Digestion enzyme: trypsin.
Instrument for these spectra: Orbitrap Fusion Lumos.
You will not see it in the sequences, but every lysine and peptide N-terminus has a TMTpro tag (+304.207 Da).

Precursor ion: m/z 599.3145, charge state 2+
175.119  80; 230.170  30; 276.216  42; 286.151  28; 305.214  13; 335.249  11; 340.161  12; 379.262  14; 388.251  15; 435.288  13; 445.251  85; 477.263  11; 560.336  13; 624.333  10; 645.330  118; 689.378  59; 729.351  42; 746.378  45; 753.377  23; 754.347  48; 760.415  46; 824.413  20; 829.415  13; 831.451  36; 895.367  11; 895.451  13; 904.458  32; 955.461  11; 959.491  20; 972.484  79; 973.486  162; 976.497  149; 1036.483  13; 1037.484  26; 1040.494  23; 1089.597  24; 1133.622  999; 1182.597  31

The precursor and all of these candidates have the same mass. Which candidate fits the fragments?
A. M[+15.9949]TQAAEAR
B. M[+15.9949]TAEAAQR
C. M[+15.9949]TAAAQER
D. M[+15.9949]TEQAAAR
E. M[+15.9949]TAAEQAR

M[+15.9949]TAEAAQR, option B. How many b and y ions match? 3 for A, 8 for B, 4 for C, 3 for D and 5 for E.

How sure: secure, 99%
Interpreted peaks: 175.119: y1, 286.151: y2-17, 305.214: tag ion, 445.251: y4, 560.336: b3-64, 624.333: b3, 645.330: y6, 689.378: b4-64, 729.351: y7-17, 746.378: y7, 753.377: b4, 760.415: b5-64, 824.413: b5, 831.451: b6-64, 895.451: b6